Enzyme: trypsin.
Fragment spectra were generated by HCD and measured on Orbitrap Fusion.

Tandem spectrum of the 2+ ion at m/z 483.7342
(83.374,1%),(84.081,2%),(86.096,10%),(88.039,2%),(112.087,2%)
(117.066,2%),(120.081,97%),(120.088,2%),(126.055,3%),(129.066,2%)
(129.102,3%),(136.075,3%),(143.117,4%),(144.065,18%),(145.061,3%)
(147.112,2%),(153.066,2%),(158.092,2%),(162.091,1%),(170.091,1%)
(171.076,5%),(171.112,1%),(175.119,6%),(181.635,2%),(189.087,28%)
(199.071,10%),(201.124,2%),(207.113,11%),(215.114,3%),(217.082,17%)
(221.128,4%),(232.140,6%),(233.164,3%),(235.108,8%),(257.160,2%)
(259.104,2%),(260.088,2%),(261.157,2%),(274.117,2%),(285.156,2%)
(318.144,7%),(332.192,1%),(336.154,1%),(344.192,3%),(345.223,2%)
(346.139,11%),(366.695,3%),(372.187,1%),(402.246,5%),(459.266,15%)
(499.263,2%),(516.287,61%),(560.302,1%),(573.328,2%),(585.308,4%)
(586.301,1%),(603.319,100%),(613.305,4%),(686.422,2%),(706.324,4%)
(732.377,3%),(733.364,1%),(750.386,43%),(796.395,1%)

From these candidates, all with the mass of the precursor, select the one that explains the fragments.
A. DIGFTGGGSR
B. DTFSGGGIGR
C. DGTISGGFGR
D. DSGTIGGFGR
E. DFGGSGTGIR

Final answer: B, DTFSGGGIGR.

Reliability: secure, 99%
Annotation: 86.096 is L/I immonium; 88.039 is a1; 112.087 is R-NH3 immonium; 117.066 is int SG-CO; 120.081 is F immonium; 143.117 is int GI-CO; 145.061 is int SG; 158.092 is y1-NH3; 171.112 is int GI; 175.119 is y1; 189.087 is a2; 199.071 is b2-H2O; 207.113 is int FS-CO; 215.114 is y2-NH3; 217.082 is b2; 232.140 is y2; 235.108 is int FS; 259.104 is int SGGG; 285.156 is int GGGI; 336.154 is a3; 345.223 is y3; 346.139 is b3-H2O; 366.695 is y8-H2O++; 402.246 is y4; 459.266 is y5; 499.263 is y6-NH3; 516.287 is y6; 585.308 is y7-H2O; 603.319 is y7; 732.377 is y8-H2O; 733.364 is y8-NH3; 750.386 is y8